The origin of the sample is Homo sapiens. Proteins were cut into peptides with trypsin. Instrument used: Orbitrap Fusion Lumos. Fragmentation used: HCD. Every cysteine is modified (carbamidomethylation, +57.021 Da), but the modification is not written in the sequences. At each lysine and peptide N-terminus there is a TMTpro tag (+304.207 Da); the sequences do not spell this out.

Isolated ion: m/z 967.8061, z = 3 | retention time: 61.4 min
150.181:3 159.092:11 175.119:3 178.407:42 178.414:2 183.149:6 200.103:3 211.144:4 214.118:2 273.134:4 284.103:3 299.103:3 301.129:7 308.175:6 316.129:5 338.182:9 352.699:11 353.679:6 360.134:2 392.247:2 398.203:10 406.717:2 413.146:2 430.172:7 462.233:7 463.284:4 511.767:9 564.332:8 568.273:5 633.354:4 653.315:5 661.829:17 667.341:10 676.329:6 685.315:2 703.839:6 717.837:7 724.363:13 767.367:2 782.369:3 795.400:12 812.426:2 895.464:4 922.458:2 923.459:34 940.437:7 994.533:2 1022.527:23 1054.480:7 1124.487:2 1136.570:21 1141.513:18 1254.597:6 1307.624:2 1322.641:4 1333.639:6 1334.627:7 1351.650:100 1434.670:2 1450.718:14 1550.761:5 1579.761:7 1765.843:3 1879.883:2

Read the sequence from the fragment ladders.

A precursor at m/z 967.8061 with charge 3+ means a neutral mass of 2900.396 Da.

y series, read from the C-terminus, beginning at water plus a proton (19.018):
y1 175.119: +156.101 = R
y2 338.182: +163.063 = Y
y4 568.273: +230.091 = perhaps E + T, or M + V (order unknown)
y5 667.341: +99.068 = V
y6 782.369: +115.028 = D
y8 940.437: +158.068 = perhaps A + S, or G + T (order unknown)
y9 1054.480: +114.043 = N
y10 1141.513: +87.033 = S
y11 1254.597: +113.084 = L/I
y12 1351.650: +97.053 = P
y13 1450.718: +99.068 = V
y14 1579.761: +129.043 = E
y15 1765.843: +186.082 = W
y16 1879.883: +114.040 = N
Subtract the last y ion from the whole peptide (MH+): 1021.52 = residues left unassigned

With a proton (1.007) as the starting point, the b ladder from the N-terminus reads:
b1 392.247: +391.240 = S with the terminal +304.21
b2 463.284: +71.037 = A
b3 564.332: +101.048 = T
b4 724.363: +160.031 = C(+57.02)
b5 795.400: +71.037 = A
b6 923.459: +128.059 = Q
b7 1022.527: +99.068 = V
b8 1136.570: +114.043 = N
b9 1322.641: +186.071 = W
b11 1550.761: +228.120 = perhaps D + L/I, or E + V (order unknown)

Putting the steps together: SATCAQVNWEVPLSN<158.068>DV<230.091>YR. This is not a full sequence. Mass does not tell L from I, so L stands for either.

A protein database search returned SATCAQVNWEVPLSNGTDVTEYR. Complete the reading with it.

158.068: GT, 158.069 by calculation
230.091: TE, 230.090 by calculation
The peptide's calculated mass is 2900.394 Da.

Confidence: high, 99%
Ion assignments:
175.119: y1 +R
338.182: y2 +Y
568.273: y4 +TE
667.341: y5 +V
782.369: y6 +D
940.437: y8 +GT
1054.480: y9 +N
1141.513: y10 +S
1254.597: y11 +L
1351.650: y12 +P
676.329: y12++
1450.718: y13 +V
1579.761: y14 +E
1765.843: y15 +W
1879.883: y16 +N
392.247: b1 +S
463.284: b2 +A
564.332: b3 +T
724.363: b4 +C
795.400: b5 +A
923.459: b6 +Q
1022.527: b7 +V
1136.570: b8 +N
1322.641: b9 +W
1550.761: b11 +EV
1124.487: y10-NH3
1333.639: y12-H2O
1334.627: y12-NH3
1434.670: b10-NH3
895.464: a6
994.533: a7
183.149: int PL-CO
200.103: int AQ
211.144: int PL
214.118: int VN
273.134: int NW-CO
301.129: int NW
316.129: int WE
360.134: int CAQ
430.172: int NWE
159.092: immonium W